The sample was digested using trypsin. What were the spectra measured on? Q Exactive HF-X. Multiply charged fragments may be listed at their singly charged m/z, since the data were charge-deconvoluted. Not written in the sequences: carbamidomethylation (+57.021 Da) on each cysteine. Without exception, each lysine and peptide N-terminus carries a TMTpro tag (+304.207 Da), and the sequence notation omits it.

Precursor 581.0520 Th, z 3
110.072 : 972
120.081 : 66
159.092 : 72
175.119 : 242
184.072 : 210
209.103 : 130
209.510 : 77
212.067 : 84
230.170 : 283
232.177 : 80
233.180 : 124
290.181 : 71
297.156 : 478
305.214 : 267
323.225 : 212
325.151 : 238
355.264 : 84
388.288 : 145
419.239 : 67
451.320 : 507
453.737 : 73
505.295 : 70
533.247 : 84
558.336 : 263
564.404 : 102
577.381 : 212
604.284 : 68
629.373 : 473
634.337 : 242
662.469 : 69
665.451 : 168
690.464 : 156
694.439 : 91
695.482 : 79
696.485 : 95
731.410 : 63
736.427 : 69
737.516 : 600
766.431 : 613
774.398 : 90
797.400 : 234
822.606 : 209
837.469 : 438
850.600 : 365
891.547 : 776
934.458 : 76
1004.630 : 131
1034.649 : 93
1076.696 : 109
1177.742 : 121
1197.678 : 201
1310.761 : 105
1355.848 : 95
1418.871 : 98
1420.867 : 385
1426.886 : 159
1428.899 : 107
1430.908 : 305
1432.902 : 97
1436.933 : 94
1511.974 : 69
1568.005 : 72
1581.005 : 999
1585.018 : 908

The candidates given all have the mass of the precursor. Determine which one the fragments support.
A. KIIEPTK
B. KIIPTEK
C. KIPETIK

Candidate C. Matched b and y ions per candidate: 5 for A, 5 for B and 9 for C.

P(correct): 0.98
Fragment assignments: whole tag (305.21) | y1 (451.32) | y2 (564.40) | y3 (665.45) | b1 (737.52) | a2 (822.61) | b2 (850.60) | y5 (891.55) | y6 (1004.63) | b4 (1076.70) | b5 (1177.74)